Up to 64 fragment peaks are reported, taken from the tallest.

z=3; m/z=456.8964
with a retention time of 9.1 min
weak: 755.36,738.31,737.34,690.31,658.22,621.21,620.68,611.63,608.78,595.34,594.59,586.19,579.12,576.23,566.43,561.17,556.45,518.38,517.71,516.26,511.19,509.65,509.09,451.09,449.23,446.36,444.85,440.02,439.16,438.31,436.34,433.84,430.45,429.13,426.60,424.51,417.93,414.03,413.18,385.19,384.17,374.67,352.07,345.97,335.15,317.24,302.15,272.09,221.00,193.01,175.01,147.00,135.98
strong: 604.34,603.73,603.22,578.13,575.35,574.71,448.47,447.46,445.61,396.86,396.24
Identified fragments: 396.24 -> y7++, 574.71 -> y10++, 603.73 -> y11++, 578.13 -> b5, 135.98 -> imm. Y, 221.00 -> b2, 451.09 -> prec-H2O+++, 579.12 -> b5 M+1, 444.85 -> y8-H2O++, 345.97 -> y6++, 517.71 -> y9++, 193.01 -> a2, 147.00 -> y1, 335.15 -> b3, 690.31 -> y6, 561.17 -> b5-NH3, 516.26 -> y4
Putative IDs:
  YGNQDTSSQLKK, probability 99%
Theoretical neutral mass: 1367.6681 Da; Precursor mass error: -0.5 ppm; Intensity explained: 36%; Bonds covered: 7 of 11; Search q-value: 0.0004; Species: Homo sapiens; Residues the ladder does not order: Q4-D5, Q9-K11

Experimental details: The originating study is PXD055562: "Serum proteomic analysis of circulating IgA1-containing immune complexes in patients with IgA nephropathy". This sample is of Homo sapiens origin. Recorded for this sample: material: blood serum; extract: monomeric IgA1 fraction. Peptides were produced with trypsin as the protease. Source instrument: LTQ Orbitrap Velos. Fragment m/z values are accurate only to about 0.5.